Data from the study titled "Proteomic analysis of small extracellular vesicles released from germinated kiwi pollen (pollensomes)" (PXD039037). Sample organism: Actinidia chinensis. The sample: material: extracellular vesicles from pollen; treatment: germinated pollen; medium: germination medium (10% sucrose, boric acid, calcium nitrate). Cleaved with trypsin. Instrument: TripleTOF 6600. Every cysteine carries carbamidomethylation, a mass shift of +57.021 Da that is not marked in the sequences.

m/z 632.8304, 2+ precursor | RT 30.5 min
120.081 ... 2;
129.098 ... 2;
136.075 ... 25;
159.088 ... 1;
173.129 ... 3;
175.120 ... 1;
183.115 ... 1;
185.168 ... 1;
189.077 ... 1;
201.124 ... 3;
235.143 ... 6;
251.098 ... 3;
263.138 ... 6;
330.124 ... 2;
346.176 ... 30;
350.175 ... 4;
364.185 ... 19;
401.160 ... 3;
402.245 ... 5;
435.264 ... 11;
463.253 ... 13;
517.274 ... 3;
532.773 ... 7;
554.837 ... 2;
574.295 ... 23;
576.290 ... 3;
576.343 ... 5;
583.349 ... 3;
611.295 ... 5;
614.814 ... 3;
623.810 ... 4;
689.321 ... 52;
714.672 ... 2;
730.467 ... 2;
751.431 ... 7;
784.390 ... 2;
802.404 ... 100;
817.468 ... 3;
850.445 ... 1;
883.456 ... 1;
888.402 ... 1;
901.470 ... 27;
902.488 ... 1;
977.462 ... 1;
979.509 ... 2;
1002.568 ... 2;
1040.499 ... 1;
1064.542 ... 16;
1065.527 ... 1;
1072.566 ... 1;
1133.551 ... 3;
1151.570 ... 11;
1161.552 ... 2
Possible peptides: {"LSYVLDGDNLR": "high, 99%"}
Chemical formula: C55H89N15O19; Theoretical neutral mass: 1263.6459 Da; Precursor mass error: +0.3 ppm; Explained intensity: 86%; Bond coverage: 10 of 10; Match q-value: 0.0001; Precursor neutral mass: 1263.646 Da; Residues the ladder does not order: none
Marked peaks: y7 at 802.404; y6 at 689.321; b3-H2O at 346.176; y8 at 901.470; immonium Y at 136.075; y5 at 574.295; b3 at 364.185; y9 at 1064.542; b4 at 463.253; y10 at 1151.570; a4 at 435.264; y9^2 at 532.773; internal-YV-CO at 235.143; internal-YV at 263.138; b5 at 576.343; y3 at 402.245; y10-H2O at 1133.551; y10^2 at 576.290; a2 at 173.129; b2 at 201.124; y4 at 517.274; y7-H2O at 784.390; y1 at 175.120; b2-H2O at 183.115; y8-H2O at 883.456; b9 at 977.462